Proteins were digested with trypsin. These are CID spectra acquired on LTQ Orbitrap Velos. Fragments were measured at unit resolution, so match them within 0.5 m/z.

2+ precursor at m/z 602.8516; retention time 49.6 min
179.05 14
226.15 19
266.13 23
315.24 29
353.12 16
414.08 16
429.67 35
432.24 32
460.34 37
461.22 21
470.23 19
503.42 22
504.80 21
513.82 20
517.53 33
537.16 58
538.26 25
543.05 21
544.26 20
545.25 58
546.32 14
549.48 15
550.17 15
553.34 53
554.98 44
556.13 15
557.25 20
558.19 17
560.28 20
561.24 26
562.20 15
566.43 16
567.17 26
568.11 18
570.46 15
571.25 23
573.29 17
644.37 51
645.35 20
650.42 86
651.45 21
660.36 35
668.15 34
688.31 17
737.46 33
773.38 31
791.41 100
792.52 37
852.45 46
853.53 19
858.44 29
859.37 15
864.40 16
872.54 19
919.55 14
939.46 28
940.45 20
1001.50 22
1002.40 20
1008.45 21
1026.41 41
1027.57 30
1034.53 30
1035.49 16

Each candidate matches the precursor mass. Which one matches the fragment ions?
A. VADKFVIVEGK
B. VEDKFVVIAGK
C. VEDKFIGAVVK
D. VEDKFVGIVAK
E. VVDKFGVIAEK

Selected: A, VADKFVIVEGK.

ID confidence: 99%
Marked peaks:
m/z 432.24: y4
m/z 460.34: y8^2
m/z 545.25: y5
m/z 546.32: y5 iso1
m/z 553.34: y10^2
m/z 561.24: b5
m/z 644.37: y6
m/z 645.35: y6 iso1
m/z 660.36: b6
m/z 773.38: b7
m/z 791.41: y7
m/z 792.52: y7 iso1
m/z 872.54: b8
m/z 919.55: y8
m/z 1001.50: b9
m/z 1034.53: y9
m/z 1035.49: y9 iso1